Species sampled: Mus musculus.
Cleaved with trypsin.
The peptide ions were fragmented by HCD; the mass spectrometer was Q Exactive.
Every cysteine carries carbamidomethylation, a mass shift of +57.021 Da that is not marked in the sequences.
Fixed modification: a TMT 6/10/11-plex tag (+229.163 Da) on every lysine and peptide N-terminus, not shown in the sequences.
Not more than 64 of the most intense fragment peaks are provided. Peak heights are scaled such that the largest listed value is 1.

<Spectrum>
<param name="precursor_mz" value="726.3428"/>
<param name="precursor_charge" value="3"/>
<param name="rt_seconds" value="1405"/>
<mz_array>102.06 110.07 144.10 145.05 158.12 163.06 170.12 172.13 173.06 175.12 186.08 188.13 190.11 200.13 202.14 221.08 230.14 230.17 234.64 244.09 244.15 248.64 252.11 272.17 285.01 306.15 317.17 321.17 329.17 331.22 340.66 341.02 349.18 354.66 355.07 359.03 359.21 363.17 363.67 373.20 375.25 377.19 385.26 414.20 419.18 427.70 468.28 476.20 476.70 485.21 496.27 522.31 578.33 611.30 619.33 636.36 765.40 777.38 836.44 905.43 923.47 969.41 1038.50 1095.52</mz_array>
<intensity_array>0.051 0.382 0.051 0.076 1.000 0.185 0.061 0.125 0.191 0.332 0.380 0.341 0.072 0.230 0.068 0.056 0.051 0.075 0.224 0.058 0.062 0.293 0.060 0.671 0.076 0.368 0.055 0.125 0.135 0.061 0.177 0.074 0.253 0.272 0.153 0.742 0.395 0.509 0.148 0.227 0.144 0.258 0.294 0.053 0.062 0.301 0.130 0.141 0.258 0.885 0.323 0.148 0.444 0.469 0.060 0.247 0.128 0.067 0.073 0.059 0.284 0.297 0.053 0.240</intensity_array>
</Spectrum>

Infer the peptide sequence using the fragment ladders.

The precursor, m/z 726.3428 with charge state 3+, has neutral mass 2176.007 Da.

The y-ion series, read from the C-terminus, with a start of 19.018 (water plus a proton):
y1 175.12: +156.10 = R
y2 272.17: +97.05 = P
y3 385.26: +113.09 = L/I
y4 522.31: +137.05 = H
y5 636.36: +114.05 = N
y6 765.40: +129.04 = E
y7 836.44: +71.04 = A
y8 923.47: +87.03 = S
y9 1038.50: +115.03 = D
y10 1095.52: +57.02 = G
What is left from the last y ion to MH+: 1081.49 = residues not identified by this step

Reading from the N-terminal end, the b series starts at a proton (1.007):
b1 359.21: +358.20 = E with the terminal +229.16
b2 496.27: +137.06 = H
b3 611.30: +115.03 = D
b(n) 969.41: +358.11 = residues not identified by this step

The complement of y 1095.52 lies 113.09 from b 969.41: L/I

Putting the steps together: EHD<358.11>LGDSAENHLPR. This is not a full sequence. L = Leu or Ile.

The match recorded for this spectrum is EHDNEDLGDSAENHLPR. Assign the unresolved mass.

- NED: calculated 358.112, observed 358.11
Its calculated mass is 2175.998 Da, and the precursor gives 2176.007.

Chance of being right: 0.99
Peak annotations: {"175.12": "y1 +R", "272.17": "y2 +P", "385.26": "y3 +L", "522.31": "y4 +H", "636.36": "y5 +N", "765.40": "y6 +E", "836.44": "y7 +A", "923.47": "y8 +S", "1038.50": "y9 +D", "1095.52": "y10 +G", "359.21": "b1 +E", "496.27": "b2 +H", "248.64": "b2^2", "611.30": "b3 +D", "306.15": "b3^2", "363.17": "b4^2 +N", "427.70": "b5^2 +E", "969.41": "b6 +D", "485.21": "b6^2", "619.33": "y5-NH3", "354.66": "b4-NH3^2", "419.18": "b5-NH3^2", "476.20": "b6-H2O^2", "476.70": "b6-NH3^2", "331.22": "a1", "468.28": "a2", "173.06": "internal GD", "244.09": "internal NE", "252.11": "internal NH", "102.06": "E immonium", "110.07": "H immonium", "230.17": "tag ion"}